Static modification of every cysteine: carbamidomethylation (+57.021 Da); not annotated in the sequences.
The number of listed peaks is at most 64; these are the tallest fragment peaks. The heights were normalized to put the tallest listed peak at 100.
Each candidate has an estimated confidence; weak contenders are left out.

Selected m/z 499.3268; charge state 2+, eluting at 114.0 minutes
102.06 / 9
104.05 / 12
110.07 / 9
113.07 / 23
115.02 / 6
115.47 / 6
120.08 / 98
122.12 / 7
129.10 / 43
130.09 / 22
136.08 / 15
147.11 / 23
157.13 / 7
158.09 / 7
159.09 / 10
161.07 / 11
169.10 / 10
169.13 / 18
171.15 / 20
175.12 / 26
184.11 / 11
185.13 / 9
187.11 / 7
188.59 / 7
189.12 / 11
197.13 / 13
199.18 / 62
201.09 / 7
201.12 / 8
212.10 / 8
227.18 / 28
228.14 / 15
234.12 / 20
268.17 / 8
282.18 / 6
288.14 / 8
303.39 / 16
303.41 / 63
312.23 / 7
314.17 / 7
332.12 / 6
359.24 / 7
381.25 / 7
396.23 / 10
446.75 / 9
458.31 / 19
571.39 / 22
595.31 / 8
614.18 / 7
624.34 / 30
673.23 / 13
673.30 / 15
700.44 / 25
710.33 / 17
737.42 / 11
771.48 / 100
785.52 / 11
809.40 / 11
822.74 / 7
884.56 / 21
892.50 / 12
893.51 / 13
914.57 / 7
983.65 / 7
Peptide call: ILAELVALR (prob. 99%)
PTMs: none | Molecular formula: C46H84N12O12 | Theoretical neutral mass: 996.6332 Da | Precursor mass error: +5.9 ppm | Share of listed intensity explained: 30% | Backbone bonds with an ion: 7 of 8 | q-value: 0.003 | Stretches of unproven order: A7-L8
Peak identities: 102.06: immonium E; 158.09: y1-NH3; 175.12: y1; 199.18: a2; 227.18: b2; 314.17: int LAE; 359.24: y3; 458.31: y4; 571.39: y5; 700.44: y6; 771.48: y7; 884.56: y8

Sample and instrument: Sample source (organism): Drosophila melanogaster. Proteins were proteolysed with trypsin. Precursor fragmentation: HCD.